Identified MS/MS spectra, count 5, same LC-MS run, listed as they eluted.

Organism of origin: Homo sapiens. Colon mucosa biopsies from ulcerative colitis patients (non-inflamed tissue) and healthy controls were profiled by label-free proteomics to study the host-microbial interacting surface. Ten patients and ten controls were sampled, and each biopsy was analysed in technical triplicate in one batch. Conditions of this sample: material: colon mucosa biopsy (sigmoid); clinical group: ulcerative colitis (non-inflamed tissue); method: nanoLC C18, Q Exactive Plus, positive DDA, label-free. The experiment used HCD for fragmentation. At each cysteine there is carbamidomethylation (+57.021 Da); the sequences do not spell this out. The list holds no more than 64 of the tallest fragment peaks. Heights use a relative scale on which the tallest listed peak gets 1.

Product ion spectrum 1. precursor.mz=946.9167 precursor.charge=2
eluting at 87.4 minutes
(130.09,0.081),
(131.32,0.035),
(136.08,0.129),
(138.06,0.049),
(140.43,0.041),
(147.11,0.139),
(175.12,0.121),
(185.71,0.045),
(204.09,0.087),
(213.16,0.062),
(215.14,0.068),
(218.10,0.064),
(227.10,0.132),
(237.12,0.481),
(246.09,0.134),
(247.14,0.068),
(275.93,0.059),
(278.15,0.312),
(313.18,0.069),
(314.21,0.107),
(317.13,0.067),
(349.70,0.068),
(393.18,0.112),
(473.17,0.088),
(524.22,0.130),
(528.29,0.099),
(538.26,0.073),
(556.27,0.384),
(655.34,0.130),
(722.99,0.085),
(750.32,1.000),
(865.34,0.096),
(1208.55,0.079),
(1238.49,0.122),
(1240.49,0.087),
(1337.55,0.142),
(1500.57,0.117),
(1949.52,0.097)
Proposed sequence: TYKYVNMQDPEMDMK
Assignment confidence: secure
Matched intensity: 71%; Species: Homo sapiens
Assigned peaks: y1 147.11, y2 278.15, y3 393.18, y4 524.22, y6 750.32, y7 865.34, y10 1238.49, y11 1337.55, b4 556.27, b5 655.34, y1-17 130.09, b4-18 538.26, a2 237.12, internal NM-28 218.10, internal PE 227.10, internal NM 246.09, internal DPEM 473.17, imm(Y) 136.08

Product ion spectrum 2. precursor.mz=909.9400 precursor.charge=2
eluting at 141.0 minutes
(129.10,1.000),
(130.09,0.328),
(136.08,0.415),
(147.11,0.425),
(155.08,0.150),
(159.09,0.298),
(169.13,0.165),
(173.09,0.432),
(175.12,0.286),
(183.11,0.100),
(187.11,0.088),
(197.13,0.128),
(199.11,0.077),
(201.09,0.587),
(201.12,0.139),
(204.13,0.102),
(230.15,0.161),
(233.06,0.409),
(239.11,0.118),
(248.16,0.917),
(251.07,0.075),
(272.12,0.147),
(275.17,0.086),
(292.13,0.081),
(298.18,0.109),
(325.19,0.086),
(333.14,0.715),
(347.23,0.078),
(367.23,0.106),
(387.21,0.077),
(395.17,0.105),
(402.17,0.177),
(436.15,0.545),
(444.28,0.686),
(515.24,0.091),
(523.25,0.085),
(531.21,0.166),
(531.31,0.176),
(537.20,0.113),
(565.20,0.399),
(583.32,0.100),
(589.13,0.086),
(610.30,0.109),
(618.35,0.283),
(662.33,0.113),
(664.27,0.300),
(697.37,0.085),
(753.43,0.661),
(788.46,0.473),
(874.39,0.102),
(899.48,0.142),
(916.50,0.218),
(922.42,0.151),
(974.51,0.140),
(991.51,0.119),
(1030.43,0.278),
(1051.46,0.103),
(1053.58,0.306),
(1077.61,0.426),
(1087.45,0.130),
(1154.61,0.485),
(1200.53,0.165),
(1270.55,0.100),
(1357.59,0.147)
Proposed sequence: [+42.0106]-YACEVTHQGLSSPVTK
Assignment confidence: secure
Matched intensity: 42%
Assigned peaks: y1 147.11, y2 248.16, y3 347.23, y4 444.28, y5 531.31, y6 618.35, y8 788.46, y9 916.50, y10 1053.58, y11 1154.61, y1-18 129.10, y1-17 130.09, y2-18 230.15, y9-17 899.48, b11-18 1270.55, b12-18 1357.59, internal SSP 272.12, internal PVT 298.18, imm(Y) 136.08

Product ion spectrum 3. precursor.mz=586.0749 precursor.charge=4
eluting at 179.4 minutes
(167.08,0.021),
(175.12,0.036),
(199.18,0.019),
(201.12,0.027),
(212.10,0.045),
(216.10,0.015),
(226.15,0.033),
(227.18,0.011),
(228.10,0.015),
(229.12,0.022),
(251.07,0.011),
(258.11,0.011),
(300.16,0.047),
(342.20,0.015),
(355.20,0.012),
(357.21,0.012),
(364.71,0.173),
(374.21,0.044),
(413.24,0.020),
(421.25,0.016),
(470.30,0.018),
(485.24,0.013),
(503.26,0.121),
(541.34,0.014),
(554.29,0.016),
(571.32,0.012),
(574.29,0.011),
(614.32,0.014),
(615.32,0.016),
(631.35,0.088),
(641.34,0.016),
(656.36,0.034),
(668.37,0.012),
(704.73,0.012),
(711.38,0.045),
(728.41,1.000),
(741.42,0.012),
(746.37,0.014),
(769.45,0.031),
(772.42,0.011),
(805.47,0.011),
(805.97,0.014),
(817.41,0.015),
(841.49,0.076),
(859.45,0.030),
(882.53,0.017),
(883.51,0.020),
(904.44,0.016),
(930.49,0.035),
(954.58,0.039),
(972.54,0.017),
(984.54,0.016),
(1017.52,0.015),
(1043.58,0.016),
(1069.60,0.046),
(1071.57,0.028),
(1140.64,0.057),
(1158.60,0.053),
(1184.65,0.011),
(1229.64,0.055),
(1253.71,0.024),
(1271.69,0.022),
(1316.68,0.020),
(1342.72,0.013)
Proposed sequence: ASASSTNLKDILADLIPKEQAR
Assignment confidence: secure
Matched intensity: 78%; Species: Homo sapiens
Assigned peaks: y1 175.12, y3 374.21, y4 503.26, y5 631.35, y6 728.41, y6^2 364.71, y7 841.49, y7^2 421.25, y8 954.58, y9 1069.60, y10 1140.64, y11 1253.71, y13^2 741.42, y14^2 805.47, y19^3 704.73, b19^2 984.54, y4-18 485.24, y5-17 614.32, y6-17 711.38, b3-18 212.10, internal IL-28 199.18, internal DI-28 201.12, internal TN 216.10, internal PK 226.15, internal IL 227.18, internal DI 229.12, internal EQ 258.11, internal LAD 300.16, internal DIL 342.20, internal PKE 355.20, internal LKD 357.21, internal DILA 413.24, internal LKDI 470.30, internal PKEQA 554.29, y14^2 M+1 805.97

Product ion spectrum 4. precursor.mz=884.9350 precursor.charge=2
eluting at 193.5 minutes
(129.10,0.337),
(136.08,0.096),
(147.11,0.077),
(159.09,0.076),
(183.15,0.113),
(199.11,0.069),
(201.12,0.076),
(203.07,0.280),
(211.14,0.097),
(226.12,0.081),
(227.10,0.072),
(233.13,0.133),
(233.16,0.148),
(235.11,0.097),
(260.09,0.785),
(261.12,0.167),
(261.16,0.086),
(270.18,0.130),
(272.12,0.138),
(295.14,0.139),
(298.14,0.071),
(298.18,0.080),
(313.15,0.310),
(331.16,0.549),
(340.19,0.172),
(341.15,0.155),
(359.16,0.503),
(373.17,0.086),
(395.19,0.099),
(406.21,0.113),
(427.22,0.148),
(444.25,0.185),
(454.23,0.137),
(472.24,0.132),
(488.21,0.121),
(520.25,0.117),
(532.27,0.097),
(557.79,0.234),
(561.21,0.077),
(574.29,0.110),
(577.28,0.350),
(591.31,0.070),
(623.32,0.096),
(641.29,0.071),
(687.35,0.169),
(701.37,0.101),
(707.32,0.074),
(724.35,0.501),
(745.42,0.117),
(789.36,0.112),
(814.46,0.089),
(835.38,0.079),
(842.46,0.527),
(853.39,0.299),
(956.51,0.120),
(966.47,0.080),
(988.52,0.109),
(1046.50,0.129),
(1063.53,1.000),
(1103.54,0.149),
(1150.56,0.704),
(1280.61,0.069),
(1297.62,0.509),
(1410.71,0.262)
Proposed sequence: SDGVLFSPLEFGNMQK
Assignment confidence: secure
Matched intensity: 70%; Species: Homo sapiens
Assigned peaks: y1 147.11, y3 406.21, y4 520.25, y5 577.28, y6 724.35, y7 853.39, y8 966.47, y9 1063.53, y9^2 532.27, y10 1150.56, y11 1297.62, y12 1410.71, b2 203.07, b3 260.09, b4 359.16, b5 472.24, y1-18 129.10, y6-17 707.32, y7-18 835.38, y9-17 1046.50, y11-17 1280.61, b4-18 341.15, b5-18 454.23, a4 331.16, a5 444.25, internal PL-28 183.15, internal PL 211.14, internal LF-28 233.16, internal FS 235.11, internal LF 261.16, internal GVL 270.18, internal DGV 272.12, internal SPL 298.18, internal PLE 340.19, internal SPLE 427.22

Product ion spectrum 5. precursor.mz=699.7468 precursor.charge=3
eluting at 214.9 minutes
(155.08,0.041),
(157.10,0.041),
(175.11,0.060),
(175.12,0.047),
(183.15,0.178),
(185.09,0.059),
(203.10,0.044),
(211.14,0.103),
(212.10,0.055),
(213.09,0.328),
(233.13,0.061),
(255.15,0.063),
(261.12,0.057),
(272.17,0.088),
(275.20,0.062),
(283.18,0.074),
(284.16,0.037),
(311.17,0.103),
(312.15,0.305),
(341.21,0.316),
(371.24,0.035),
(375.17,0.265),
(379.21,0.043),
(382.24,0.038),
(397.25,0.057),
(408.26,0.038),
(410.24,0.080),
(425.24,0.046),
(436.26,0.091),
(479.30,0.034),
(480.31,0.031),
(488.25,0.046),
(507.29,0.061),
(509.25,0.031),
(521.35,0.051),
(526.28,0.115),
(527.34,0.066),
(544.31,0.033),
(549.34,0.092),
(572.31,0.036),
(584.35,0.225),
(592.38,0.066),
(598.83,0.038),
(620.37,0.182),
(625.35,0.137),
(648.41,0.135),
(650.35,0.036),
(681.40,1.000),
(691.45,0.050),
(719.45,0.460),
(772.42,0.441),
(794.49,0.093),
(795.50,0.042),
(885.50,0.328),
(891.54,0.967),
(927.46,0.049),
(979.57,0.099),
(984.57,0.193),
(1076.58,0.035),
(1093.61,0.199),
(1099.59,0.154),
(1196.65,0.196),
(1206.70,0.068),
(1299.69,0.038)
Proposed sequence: APAGPLIVPYNLPLPGGVVPR
Assignment confidence: secure
Matched intensity: 61%; Species: Homo sapiens
Assigned peaks: y1 175.12, y2 272.17, y3 371.24, y6 584.35, y7 681.40, y7^2 341.21, y8 794.49, y9 891.54, b6 507.29, b7 620.37, b8 719.45, b10 979.57, b11 1093.61, b12 1206.70, y2-17 255.15, b11-17 1076.58, a6 479.30, a7 592.38, a8 691.45, internal GP 155.08, internal GV 157.10, internal PL-28 183.15, internal PL 211.14, internal PGG 212.10, internal PY-28 233.13, internal PY 261.12, internal PGGV 311.17, internal PYN 375.17, internal PGGVV 410.24, internal PAGPL 436.26, internal PYNL 488.25, internal PAGPLI 549.34